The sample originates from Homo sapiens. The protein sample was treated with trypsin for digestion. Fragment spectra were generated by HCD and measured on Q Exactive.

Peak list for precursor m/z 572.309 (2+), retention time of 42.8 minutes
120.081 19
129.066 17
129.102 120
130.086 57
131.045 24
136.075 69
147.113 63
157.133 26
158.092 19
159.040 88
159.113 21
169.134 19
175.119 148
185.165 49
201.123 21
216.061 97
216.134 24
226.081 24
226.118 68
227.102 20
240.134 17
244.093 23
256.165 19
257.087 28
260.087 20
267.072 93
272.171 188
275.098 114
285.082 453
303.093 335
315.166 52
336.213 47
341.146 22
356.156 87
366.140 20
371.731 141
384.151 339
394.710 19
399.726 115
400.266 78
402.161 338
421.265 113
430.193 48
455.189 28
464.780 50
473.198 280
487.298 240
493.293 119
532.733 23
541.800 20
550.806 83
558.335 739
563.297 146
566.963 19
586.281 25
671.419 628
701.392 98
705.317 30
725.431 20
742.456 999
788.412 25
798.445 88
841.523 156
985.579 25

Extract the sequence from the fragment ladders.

Charge 2+ and m/z 572.309 put the neutral mass of the precursor at 1142.603 Da.

Beginning at water plus a proton (19.018), read the y ions from the C-terminus:
y1 175.119: +156.101 = R
y2 272.171: +97.052 = P
y3 400.266: +128.095 = K
y4 487.298: +87.032 = S
y5 558.335: +71.037 = A
y6 671.419: +113.084 = L/I
y7 742.456: +71.037 = A
y8 841.523: +99.067 = V
y10 985.579: +144.056 = possibly G + S
The gap from the last y ion to the whole peptide (MH+) is 158.03, which corresponds to D with the terminal +43.01

We read the b series from the N-terminus, starting from a proton (1.007):
b1 159.040: +158.033 = D with the terminal +43.01
b2 216.061: +57.021 = G
b3 303.093: +87.032 = S
b4 402.161: +99.068 = V
b5 473.198: +71.037 = A
b6 586.281: +113.083 = L/I

The matched peptide reads (+43.01)-DGSVAIASKPR and has a calculated mass of 1142.604 Da. The steps do not tell L from I, so the letters chosen there are not shown by the ladders.

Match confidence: highly likely
Fragment matches: 175.119 (y1); 272.171 (y2); 400.266 (y3); 487.298 (y4); 558.335 (y5); 671.419 (y6); 336.213 (y6(2+)); 742.456 (y7); 371.731 (y7(2+)); 841.523 (y8); 421.265 (y8(2+)); 464.780 (y9(2+)); 985.579 (y10); 493.293 (y10(2+)); 159.040 (b1); 216.061 (b2); 303.093 (b3); 402.161 (b4); 473.198 (b5); 586.281 (b6); 158.092 (y1-NH3); 725.431 (y7-NH3); 285.082 (b3-H2O); 384.151 (b4-H2O); 455.189 (b5-H2O); 131.045 (a1); 275.098 (a3); 563.297 (prec-H2O(2+)); 216.134 (int. SK); 256.165 (int. AIA); 315.166 (int. GSVA)